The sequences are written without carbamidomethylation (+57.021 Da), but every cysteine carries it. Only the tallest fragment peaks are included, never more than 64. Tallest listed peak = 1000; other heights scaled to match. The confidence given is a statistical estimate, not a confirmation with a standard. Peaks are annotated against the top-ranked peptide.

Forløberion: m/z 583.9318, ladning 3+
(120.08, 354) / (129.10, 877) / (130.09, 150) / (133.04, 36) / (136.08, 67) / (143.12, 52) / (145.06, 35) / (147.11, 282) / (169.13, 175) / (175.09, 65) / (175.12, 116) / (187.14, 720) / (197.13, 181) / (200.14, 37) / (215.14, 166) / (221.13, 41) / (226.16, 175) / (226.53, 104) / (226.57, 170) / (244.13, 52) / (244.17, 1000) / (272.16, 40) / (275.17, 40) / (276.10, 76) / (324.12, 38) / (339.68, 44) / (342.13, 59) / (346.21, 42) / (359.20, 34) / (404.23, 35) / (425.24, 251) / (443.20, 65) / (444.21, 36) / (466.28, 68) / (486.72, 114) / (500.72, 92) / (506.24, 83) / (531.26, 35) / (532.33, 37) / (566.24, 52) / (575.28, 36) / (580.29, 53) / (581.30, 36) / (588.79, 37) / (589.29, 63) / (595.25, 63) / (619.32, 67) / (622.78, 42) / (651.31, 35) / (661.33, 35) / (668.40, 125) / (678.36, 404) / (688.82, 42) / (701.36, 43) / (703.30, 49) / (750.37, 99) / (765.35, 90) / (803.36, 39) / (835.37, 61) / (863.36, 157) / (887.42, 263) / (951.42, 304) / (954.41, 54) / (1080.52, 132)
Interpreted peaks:
imm(F): 120.08
y1-H2O: 129.10
y1-NH3: 130.09
imm(C(cam)): 133.04
b2: 145.06
y1: 147.11
y2-H2O: 200.14
y3: 275.17
y4: 346.21
y8 2+: 444.21
b9 2+: 500.72
y5: 506.24
b10 2+: 566.24
y6: 619.32
b11 2+: 622.78
y7: 750.37
y14 2+: 803.36
a8: 835.37
b8: 863.36
y8: 887.42
Hits:
* SGNDDRAFHMICAGAK, firm
Modifications: only the fixed ones | Chemical formula: C71H112N24O24S2 | Monoisotopic mass: 1748.7723 Da | Share of listed intensity explained: 34% | From protein: 4-hydroxy-tetrahydrodipicolinate synthase (dapA, H9UAA9) | Location: 195-210 | Precursor neutral mass: 1748.774 Da | Peptide ends: one end was not made by the enzyme | Order taken from the database: S1-G2, N3-F8, G14-A15

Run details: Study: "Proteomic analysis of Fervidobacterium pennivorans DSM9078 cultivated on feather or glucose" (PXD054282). This one is from Fervidobacterium pennivorans DSM 9078. Sample details: strain: DSM 9078; genome: CP003260. Protease for the digest: trypsin. Instrument: Orbitrap Exploris 480.